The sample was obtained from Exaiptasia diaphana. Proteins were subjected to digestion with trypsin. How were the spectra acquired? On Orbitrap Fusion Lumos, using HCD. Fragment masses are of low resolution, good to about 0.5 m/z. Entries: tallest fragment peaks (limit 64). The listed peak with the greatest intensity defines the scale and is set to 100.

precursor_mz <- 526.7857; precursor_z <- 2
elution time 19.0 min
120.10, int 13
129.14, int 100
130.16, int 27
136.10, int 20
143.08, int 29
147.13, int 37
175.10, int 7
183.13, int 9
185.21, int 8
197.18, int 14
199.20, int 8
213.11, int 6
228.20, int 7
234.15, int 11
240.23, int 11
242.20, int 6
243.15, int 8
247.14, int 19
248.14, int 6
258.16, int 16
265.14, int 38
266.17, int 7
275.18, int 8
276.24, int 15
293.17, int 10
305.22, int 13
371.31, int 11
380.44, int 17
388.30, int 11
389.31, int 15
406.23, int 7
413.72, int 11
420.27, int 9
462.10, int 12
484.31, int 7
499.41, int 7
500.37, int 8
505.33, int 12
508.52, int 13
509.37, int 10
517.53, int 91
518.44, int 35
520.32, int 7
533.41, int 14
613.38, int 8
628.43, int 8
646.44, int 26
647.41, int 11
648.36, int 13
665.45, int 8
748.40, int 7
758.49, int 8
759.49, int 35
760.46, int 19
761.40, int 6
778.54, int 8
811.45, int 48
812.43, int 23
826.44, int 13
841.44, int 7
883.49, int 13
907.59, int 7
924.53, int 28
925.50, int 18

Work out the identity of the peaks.
147.13 = y1 | 234.15 = y2 | 305.22 = y3 | 420.27 = y4 | 533.41 = y5 | 648.36 = y6 | 811.45 = y7 | 406.23 = y7^2 | 924.53 = y8 | 242.20 = b2 | 520.32 = b4 | 748.40 = b6 | 129.14 = y1-H2O | 907.59 = y8-NH3 | 388.30 = b3-NH3 | 517.53 = prec-H2O^2 | 136.10 = Imm-Y | 812.43 = y7 M+1 | 925.50 = y8 M+1

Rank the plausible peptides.
* KLYDIDASK (0.99)

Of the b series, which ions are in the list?
b2, b4 and b6.

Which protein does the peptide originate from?
Large ribosomal subunit protein uL23 N-terminal domain-containing protein (A0A913XSQ3), residues 116 to 124.

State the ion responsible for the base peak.
Peak m/z 129.14 -> y1-H2O: the last residue (K), charge 1+ after loss of water.